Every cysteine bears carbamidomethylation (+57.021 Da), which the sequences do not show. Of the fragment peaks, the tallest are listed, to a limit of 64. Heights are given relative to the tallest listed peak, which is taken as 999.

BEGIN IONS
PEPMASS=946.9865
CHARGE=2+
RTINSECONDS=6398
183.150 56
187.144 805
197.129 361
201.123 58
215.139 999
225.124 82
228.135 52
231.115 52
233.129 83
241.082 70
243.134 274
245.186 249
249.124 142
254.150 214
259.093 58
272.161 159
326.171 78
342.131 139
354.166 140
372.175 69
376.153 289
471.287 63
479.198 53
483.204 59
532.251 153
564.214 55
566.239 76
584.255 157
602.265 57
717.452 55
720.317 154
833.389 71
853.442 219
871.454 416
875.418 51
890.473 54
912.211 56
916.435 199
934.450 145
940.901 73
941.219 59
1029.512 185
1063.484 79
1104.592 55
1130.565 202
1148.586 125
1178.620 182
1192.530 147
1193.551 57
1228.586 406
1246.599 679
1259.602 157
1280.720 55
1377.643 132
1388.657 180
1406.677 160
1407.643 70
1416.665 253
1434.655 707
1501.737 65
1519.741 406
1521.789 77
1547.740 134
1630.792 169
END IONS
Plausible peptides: {"ELEETIRPYDMGITLL": "very high"}
Modified residues: none | Monoisotopic mass: 1891.9601 Da | Precursor error: -0.9 ppm | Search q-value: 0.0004 | Precursor neutral mass: 1891.958 Da
Ions assigned: 245.186 = y2, 1178.620 = y10, 1521.789 = y13, 243.134 = b2, 372.175 = b3, 602.265 = b5, 871.454 = b7, 1246.599 = b10, 1377.643 = b11, 1434.655 = b12, 1547.740 = b13, 225.124 = b2-H2O, 354.166 = b3-H2O, 483.204 = b4-H2O, 584.255 = b5-H2O, 853.442 = b7-H2O, 1228.586 = b10-H2O, 1416.665 = b12-H2O, 1630.792 = b14-H2O, 215.139 = a2, 1519.741 = a13, 241.082 = int. EE-H2O, 254.150 = int. GIT-H2O, 259.093 = int. EE, 272.161 = int. GIT, 376.153 = int. PYD, 532.251 = int. RPYD, 564.214 = int. PYDMG

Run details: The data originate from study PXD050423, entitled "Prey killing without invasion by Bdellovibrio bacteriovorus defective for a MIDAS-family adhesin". Sample details: organism: Escherichia coli prey with Bdellovibrio bacteriovorus predator; strain: B. bacteriovorus HD100 Δbd0875 on E. coli S17-1; material: empty bdelloplasts enriched by Percoll gradient; genotype: predator deletion of bd0875 (MIDAS adhesin). The proteins had been digested by trypsin. Data were collected with HCD fragmentation on Q Exactive.